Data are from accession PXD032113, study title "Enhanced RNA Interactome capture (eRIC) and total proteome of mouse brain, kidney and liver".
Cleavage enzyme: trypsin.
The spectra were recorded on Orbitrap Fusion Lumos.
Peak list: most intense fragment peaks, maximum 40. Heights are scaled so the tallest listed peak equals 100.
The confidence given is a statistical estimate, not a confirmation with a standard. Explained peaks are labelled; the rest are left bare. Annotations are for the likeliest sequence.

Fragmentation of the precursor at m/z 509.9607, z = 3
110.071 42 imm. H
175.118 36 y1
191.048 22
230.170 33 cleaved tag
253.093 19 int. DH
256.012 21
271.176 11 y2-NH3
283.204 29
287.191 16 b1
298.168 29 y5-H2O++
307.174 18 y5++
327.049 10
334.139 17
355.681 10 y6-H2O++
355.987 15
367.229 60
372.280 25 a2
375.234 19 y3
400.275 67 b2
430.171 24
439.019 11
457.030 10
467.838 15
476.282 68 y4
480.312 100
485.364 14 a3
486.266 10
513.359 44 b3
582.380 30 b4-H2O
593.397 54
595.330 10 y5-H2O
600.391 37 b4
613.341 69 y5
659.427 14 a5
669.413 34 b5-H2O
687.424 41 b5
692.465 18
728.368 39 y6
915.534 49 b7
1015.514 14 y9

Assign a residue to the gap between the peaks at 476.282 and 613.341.
They sit 137.059 apart, and that matches histidine (H) (residue mass 137.059).

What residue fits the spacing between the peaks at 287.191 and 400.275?
The spacing comes out at 113.084. That corresponds to leucine or isoleucine (L/I), residue mass 113.084.

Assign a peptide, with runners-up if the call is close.
(+229.16)-GLLSSLDHTSIR
Confidence: 0.99
Competing matches: nothing close

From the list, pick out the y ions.
y1, y3, y4, y5, y6 and y9.

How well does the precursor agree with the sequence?
Theoretical m/z 509.9613; mass error -1.1 ppm.

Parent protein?
Cytochrome c1, heme protein, mitochondrial (Cyc1, Q9D0M3), residues 100 to 111.